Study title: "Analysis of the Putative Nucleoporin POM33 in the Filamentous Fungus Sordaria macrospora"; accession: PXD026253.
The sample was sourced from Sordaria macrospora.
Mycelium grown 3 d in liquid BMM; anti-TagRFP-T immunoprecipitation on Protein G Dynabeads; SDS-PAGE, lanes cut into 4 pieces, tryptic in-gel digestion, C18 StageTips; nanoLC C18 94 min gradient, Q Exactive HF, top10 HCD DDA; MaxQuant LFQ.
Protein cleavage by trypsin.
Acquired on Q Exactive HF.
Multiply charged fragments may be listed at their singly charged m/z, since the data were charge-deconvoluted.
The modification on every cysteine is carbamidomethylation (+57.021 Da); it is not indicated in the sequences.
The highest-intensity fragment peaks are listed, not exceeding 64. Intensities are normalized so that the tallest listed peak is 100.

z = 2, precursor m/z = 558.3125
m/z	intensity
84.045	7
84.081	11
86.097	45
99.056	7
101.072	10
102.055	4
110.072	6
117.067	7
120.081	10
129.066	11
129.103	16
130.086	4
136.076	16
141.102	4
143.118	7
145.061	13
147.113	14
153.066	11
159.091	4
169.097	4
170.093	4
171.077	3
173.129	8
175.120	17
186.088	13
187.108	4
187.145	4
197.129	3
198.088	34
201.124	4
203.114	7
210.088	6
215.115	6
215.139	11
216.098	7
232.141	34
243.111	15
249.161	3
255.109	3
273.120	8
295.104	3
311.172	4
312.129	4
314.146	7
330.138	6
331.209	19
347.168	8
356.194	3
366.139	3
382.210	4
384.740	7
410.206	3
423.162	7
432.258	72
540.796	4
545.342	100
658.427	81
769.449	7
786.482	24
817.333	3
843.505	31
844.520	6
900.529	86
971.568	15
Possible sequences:
1. GSAGGQLLTVGR - secure
Elemental formula: C46H82N16O16 | Calculated monoisotopic mass: 1114.6095 Da | Cleavages seen: 10 of 11 | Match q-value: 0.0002 | Protein match: Cytochrome P450 (SMACR_05258, A0A8S8ZUG8) | Residues: 545-556 | Taxon: Sordaria macrospora | Precursor neutral mass: 1114.610 Da | Order not fixed by the main ion series: G1-S2
Peak identities: 545.34 y5, 900.53 y9, 658.43 y6, 432.26 y4, 86.10 L/I immonium, 198.09 b3-H2O, 232.14 y2, 843.51 y8, 786.48 y7, 331.21 y3, 175.12 y1, 243.11 int. GGQ, 971.57 y10, 186.09 int. GQ, 145.06 b2, 215.14 int. LT, 129.07 int. AG, 101.07 Q immonium, 173.13 int. TV-CO, 273.12 b4, 216.10 b3, 314.15 int. AGGQ, 384.74 y7-H2O^2, 84.05 Q-NH3 immonium, 117.07 a2, 215.12 y2-NH3, 330.14 b5, 187.15 int. LT-CO, 312.13 b5-H2O, 201.12 int. TV, 255.11 b4-H2O, 356.19 int. GGQL, 197.13 int. LT-H2O